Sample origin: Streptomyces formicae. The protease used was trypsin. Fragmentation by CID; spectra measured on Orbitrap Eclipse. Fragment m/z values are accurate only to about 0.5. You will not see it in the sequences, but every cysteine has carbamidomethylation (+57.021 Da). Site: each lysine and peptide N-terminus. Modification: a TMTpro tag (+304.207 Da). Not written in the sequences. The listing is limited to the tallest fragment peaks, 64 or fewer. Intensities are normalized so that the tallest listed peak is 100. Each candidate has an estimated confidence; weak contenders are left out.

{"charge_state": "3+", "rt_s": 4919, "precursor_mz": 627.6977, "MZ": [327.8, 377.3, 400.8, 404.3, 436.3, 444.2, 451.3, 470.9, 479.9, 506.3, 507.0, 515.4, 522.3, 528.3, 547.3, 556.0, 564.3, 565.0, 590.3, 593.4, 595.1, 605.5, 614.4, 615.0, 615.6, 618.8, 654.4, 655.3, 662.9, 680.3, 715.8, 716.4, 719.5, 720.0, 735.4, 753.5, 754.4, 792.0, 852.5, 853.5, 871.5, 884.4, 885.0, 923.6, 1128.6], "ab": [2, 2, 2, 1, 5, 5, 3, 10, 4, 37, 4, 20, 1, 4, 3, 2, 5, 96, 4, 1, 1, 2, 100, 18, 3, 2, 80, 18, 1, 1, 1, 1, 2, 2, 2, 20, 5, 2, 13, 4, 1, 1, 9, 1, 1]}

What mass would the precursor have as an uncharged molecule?
(m/z − 1.00728) × 3 = 1880.071 Da.

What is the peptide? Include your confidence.
VPIADASAVVPLPDGR
Confidence: 0.99

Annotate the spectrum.
614.4 is b3 or b10(2+), 565.0 is b9(2+), 654.4 is y6, 515.4 is b8(2+), 753.5 is y7, 655.3 is y6 M+1, 852.5 is y8, 470.9 is b7-18(2+), 754.4 is y7 M+1, 444.2 is y4, 719.5 is b12(2+), 735.4 is y7-18, 400.8 is b5(2+), 404.3 is b1, 923.6 is y9

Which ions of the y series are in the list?
y4, y6, y7, y8 and y9.